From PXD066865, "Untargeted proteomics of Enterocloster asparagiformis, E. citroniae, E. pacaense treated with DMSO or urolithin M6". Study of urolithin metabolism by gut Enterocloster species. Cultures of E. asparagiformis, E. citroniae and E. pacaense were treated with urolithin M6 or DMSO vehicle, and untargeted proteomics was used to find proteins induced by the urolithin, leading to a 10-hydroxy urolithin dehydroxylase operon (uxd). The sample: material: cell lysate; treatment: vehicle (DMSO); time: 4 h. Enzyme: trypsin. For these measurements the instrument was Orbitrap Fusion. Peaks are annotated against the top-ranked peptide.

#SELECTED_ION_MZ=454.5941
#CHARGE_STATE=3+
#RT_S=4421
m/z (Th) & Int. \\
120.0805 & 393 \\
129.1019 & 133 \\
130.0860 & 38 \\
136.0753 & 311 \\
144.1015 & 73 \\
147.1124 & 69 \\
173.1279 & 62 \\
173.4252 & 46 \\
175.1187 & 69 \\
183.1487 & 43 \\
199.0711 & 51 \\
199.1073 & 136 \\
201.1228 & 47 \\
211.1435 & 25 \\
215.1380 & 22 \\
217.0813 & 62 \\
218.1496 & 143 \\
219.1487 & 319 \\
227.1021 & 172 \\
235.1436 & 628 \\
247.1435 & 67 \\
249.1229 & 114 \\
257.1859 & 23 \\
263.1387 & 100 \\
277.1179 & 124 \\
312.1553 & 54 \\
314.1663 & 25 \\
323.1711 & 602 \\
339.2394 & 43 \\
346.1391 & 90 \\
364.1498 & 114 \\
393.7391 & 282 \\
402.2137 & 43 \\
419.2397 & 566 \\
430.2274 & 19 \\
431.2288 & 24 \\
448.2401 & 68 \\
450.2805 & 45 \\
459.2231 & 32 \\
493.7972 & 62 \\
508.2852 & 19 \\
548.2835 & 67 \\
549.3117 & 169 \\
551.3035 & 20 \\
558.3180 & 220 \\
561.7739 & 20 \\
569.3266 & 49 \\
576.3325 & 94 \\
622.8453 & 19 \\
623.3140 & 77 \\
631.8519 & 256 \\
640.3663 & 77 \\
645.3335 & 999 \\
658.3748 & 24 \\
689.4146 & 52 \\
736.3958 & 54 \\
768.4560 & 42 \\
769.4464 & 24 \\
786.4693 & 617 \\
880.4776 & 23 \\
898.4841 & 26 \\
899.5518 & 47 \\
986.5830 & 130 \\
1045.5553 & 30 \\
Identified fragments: {"786.4693": "y7", "120.0805": "Imm-F", "219.1487": "a2", "393.7391": "y7^2", "631.8519": "y11^2", "558.3180": "y10^2", "549.3117": "y10-H2O^2", "218.1496": "y2", "129.1019": "y1-H2O", "986.5830": "y9", "364.1498": "int FES", "576.3325": "y5", "346.1391": "int FES-H2O", "640.3663": "int PIKTEA", "147.1124": "y1", "448.2401": "y4", "247.1435": "b2", "493.7972": "y9^2", "689.4146": "y6", "569.3266": "int PIKTE", "899.5518": "y8", "201.1228": "y2-NH3", "450.2805": "y8^2", "339.2394": "int PIK", "768.4560": "y7-H2O", "130.0860": "y1-NH3", "769.4464": "y7-NH3", "622.8453": "y11-H2O^2", "430.2274": "y4-H2O"}
Leading candidate: VFESLPIKTEAK (prob. 99%)
Precursor error: +0.2 ppm
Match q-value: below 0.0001
Order not fixed by the main ion series: T9-E10